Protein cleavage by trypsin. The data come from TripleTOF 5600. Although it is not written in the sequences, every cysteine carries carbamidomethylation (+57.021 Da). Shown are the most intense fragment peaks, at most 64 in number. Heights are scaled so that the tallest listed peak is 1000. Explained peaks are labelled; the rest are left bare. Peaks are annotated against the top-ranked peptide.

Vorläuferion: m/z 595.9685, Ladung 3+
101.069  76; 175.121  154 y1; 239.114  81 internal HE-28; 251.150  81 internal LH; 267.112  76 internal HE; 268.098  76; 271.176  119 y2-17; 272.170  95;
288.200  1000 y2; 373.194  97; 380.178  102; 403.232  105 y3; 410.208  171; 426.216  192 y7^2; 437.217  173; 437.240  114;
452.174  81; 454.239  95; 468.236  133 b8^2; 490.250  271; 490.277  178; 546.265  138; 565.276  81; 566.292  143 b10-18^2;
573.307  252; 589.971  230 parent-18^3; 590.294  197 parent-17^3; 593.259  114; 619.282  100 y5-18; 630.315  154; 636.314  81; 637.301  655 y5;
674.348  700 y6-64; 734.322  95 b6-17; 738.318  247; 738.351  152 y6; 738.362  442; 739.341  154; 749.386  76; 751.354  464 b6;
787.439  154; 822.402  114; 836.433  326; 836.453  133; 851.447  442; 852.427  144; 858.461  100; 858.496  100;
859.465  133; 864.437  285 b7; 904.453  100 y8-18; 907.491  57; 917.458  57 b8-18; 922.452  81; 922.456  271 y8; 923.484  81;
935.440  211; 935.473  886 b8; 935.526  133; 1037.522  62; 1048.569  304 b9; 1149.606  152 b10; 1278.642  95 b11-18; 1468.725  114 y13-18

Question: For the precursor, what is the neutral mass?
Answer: The value is 1784.884 Da, the product of (m/z − 1.00728) and 3.

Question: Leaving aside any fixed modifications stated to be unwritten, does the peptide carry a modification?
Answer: Yes, modified as follows: oxidation on M11.

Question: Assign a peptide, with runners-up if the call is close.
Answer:
* WLHEQGIALTM[Oxidation]SDLR, 99%

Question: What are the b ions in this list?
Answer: b6, b7, b8, b9 and b10.

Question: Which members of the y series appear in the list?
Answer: y1, y2, y3, y5, y6, y7 and y8.

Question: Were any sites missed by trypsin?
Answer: No, none.